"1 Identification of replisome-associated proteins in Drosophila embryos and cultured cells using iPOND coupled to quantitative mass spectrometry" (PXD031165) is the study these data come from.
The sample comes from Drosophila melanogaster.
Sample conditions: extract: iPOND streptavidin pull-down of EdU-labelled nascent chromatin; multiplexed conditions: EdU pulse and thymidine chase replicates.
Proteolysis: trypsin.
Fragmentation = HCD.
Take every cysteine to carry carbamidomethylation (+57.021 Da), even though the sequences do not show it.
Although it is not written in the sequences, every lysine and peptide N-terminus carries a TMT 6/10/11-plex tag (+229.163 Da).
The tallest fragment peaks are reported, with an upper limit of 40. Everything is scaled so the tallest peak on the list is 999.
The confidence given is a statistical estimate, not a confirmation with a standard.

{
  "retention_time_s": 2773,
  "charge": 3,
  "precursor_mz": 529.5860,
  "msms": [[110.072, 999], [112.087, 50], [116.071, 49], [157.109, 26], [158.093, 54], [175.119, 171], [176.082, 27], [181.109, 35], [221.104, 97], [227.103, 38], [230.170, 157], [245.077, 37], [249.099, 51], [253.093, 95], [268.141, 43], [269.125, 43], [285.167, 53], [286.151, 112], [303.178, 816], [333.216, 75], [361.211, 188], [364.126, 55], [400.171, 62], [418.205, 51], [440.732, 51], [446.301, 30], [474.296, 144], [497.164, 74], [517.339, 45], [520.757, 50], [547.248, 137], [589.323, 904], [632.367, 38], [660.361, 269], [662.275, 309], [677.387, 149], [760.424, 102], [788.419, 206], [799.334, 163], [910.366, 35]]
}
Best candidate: MLDAQHDEDQR [high, 99%]
Calculated monoisotopic mass: 1585.7358 Da; Precursor mass error: +0.3 ppm; Matched intensity: 89%; Bond coverage: 10 of 10; From protein: Coatomer subunit beta (betaCOP, P45437); Location: 654-664; Neutral mass: 1585.736 Da; Order taken from the database: none
Peak assignments: immonium H = 110.072, b3 = 589.323, y2 = 303.178, y5 = 662.275, b4 = 660.361, b5 = 788.419, b1 = 361.211, y1 = 175.119, y6 = 799.334, cleaved tag = 230.170, b2 = 474.296, y4 = 547.248, y2-NH3 = 286.151, a5 = 760.424, internal HD = 253.093, a1 = 333.216, internal HDED = 497.164, y6^2 = 400.171, y1-NH3 = 158.093, y2-H2O = 285.167, y3 = 418.205, b7^2 = 520.757, immonium R-NH3 = 112.087, a4 = 632.367, internal DE = 245.077, y7-NH3 = 910.366, a2 = 446.301, y1-H2O = 157.109